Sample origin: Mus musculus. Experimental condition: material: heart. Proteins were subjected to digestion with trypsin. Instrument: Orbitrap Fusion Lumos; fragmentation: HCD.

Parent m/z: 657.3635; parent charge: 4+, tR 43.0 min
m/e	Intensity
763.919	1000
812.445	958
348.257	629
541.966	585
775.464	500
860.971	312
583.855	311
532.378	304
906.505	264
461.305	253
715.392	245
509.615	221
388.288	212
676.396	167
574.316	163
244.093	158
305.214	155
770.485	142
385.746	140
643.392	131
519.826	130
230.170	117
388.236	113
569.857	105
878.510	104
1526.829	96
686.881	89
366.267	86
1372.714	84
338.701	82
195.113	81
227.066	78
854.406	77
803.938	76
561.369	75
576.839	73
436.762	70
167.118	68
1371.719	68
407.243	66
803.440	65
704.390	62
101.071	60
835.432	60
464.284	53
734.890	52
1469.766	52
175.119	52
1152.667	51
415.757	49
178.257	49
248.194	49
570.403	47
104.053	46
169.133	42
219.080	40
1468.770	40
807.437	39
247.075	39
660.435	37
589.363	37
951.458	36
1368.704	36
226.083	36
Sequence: VK[TMTpro]QDMPPPGGYGPIDYK[TMTpro]R
Confidence: confident
Molecular formula: C107[13C]14H190N26[15N]4O32S
Precursor mass error: +0.6 ppm
Share of listed intensity explained: 67%
Bond coverage: 11 of 17
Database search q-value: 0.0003
From protein: NADH dehydrogenase [ubiquinone] 1 alpha subcomplex subunit 13 (Ndufa13, Q9ERS2)
Species: Mus musculus
Stretches of unproven order: V1-K2, G10-Y11, G12-D15, Y16-K17
Fragment ions: 175.119 = y1, 770.485 = y3, 385.746 = y3(2+), 1152.667 = y7, 576.839 = y7(2+), 686.881 = y9(2+), 715.392 = y10(2+), 1526.829 = y11, 763.919 = y11(2+), 509.615 = y11(3+), 812.445 = y12(2+), 541.966 = y12(3+), 860.971 = y13(2+), 574.316 = y13(3+), 532.378 = b2, 660.435 = b3, 775.464 = b4, 388.236 = b4(2+), 906.505 = b5, 803.440 = y12-18(2+), 803.938 = y12-17(2+), 878.510 = a5, 167.118 = int PP-28, 195.113 = int PP, 219.080 = int DM-28, 244.093 = int QD, 247.075 = int DM, 561.369 = int K[TMTpro]Q, 676.396 = int K[TMTpro]QD, 807.437 = int K[TMTpro]QDM, 101.071 = imm(Q), 104.053 = imm(M), 305.214 = whole tag